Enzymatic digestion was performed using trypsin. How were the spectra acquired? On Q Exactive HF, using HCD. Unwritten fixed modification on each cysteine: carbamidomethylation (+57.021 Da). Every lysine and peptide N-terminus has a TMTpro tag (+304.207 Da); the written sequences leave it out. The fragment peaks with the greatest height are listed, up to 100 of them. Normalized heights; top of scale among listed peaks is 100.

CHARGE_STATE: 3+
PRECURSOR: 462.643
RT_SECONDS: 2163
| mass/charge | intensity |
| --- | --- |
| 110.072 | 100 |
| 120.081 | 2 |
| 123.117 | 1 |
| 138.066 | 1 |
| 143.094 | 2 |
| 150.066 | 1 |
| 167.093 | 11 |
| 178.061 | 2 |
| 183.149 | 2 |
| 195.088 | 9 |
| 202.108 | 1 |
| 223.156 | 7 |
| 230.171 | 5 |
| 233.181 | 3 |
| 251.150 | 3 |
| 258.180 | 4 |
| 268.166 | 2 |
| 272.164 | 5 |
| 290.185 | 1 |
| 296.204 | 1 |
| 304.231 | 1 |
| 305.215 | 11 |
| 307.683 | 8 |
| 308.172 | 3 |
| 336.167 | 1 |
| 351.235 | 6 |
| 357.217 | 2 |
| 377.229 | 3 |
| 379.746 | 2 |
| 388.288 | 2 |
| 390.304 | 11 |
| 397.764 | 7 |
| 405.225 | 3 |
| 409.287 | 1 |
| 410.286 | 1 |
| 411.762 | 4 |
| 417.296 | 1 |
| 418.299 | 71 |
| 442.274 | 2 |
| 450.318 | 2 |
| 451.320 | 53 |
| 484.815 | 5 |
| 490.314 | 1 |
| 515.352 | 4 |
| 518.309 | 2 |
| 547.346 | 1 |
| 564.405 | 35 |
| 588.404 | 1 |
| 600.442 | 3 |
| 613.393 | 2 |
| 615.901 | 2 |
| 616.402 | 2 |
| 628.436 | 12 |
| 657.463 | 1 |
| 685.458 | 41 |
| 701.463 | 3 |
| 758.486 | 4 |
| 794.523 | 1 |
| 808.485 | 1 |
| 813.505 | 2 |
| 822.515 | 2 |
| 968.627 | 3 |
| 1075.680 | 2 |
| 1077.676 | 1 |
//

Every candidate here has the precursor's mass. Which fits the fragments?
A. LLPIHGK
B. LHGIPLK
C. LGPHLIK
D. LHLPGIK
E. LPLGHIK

E; LPLGHIK. Matches among the b and y ions: 7 for A, 7 for B, 7 for C, 7 for D and 14 for E.

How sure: secure
Identified fragments:
imm H	110.072
internal GH-CO	167.093
internal GH	195.088
internal HI-CO	223.156
internal HI	251.150
internal PLG	268.166
cleaved tag	305.215
internal LGH	308.172
y3++	351.235
y4++	379.746
a1	390.304
internal PLGH	405.225
b5++	411.762
b1	418.299
y1	451.320
y6++	484.815
b2	515.352
internal PLGHI	518.309
y2	564.405
a3	600.442
b3	628.436
a4	657.463
b4	685.458
y3	701.463
y4	758.486
a5	794.523
b5	822.515
y6	968.627